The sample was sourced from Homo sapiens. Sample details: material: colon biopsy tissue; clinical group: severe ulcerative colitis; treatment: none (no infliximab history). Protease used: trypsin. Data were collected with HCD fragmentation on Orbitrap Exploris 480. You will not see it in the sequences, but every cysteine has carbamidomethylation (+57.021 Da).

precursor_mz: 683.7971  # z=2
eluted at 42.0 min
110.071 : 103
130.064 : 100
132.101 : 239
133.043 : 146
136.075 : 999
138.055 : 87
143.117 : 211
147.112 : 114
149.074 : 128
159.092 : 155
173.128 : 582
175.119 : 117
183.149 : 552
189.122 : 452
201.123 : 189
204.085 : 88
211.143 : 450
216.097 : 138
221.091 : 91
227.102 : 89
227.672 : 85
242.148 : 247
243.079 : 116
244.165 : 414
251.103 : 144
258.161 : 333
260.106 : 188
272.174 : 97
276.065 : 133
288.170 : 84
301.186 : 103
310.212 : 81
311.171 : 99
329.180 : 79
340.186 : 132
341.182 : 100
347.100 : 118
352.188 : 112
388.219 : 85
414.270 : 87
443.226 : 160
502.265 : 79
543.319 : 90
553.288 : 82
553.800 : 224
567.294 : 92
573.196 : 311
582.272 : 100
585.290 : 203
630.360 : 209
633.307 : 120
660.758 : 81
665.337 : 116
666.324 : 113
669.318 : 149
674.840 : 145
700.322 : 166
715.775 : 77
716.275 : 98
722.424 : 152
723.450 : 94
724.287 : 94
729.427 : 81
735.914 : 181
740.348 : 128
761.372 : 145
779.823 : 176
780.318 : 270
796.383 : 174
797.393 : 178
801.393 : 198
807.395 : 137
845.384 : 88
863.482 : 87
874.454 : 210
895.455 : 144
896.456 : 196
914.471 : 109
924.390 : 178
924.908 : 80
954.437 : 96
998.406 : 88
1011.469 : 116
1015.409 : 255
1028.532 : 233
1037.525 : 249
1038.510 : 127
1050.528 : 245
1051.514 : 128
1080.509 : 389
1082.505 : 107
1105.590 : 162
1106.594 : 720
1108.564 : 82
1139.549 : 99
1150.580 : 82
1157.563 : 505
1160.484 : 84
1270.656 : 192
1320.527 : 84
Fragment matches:
136.075 → Y immonium
189.122 → y2
1015.409 → b9
242.148 → b2
132.101 → y1
443.226 → b4
669.318 → b6
133.043 → C(cam) immonium
740.348 → b7
352.188 → y3
Suggested sequence: LQNSPEACDYGL, probability 0.80 / something else, probability 0.20
Precursor neutral mass: 1365.580 Da